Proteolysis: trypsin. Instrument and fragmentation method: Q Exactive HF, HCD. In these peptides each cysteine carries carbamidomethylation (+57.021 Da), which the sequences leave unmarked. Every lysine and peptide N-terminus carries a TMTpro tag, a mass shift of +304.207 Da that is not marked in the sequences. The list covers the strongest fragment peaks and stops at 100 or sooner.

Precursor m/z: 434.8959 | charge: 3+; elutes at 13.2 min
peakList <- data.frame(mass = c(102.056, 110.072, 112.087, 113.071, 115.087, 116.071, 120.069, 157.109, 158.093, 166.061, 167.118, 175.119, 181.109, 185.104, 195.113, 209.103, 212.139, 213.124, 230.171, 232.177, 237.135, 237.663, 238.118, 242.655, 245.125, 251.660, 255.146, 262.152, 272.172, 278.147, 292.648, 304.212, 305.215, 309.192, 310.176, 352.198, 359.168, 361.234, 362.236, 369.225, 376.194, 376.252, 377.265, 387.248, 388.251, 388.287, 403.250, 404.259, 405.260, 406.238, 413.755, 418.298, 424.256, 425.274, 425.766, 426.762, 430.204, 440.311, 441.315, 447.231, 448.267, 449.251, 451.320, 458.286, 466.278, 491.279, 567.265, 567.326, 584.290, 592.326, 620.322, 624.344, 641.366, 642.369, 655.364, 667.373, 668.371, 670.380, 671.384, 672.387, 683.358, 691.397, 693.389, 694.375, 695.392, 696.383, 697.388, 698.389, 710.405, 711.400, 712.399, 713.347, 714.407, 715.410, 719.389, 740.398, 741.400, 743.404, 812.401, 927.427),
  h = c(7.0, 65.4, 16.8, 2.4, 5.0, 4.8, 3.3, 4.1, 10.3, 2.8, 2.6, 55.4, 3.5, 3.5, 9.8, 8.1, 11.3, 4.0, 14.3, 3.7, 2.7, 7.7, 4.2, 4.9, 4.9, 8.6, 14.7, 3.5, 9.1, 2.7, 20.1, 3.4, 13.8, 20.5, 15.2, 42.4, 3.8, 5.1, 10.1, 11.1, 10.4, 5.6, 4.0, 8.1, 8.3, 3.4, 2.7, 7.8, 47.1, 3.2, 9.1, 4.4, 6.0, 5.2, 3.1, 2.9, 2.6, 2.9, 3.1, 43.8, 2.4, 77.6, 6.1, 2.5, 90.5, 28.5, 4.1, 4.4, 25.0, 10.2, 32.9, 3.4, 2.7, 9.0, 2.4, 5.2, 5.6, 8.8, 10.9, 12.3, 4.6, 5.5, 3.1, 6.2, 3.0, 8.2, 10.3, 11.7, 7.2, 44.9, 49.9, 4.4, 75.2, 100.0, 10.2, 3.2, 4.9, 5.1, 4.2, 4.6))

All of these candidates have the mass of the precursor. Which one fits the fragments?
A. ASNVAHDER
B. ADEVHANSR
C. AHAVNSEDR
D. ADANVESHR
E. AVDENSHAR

Answer: B (ADEVHANSR). Matched fragment ions of the b and y series: 3 for A, 13 for B, 3 for C, 5 for D and 7 for E.

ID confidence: firm
Peak labels: 110.072 H immonium | 175.119 y1 | 447.231 y4 | 620.322 b3 | 491.279 b2 | 584.290 y5 | 292.648 y5^2 | 112.087 R-NH3 immonium | 305.215 whole tag | 376.194 y3 | 158.093 y1-NH3 | 719.389 b4 | 592.326 a3 | 102.056 E immonium | 376.252 b1 | 691.397 a4 | 245.125 y2-NH3 | 683.358 y6 | 927.427 y8 | 812.401 y7 | 157.109 y1-H2O | 567.265 y5-NH3 | 359.168 y3-NH3 | 262.152 y2 | 430.204 y4-NH3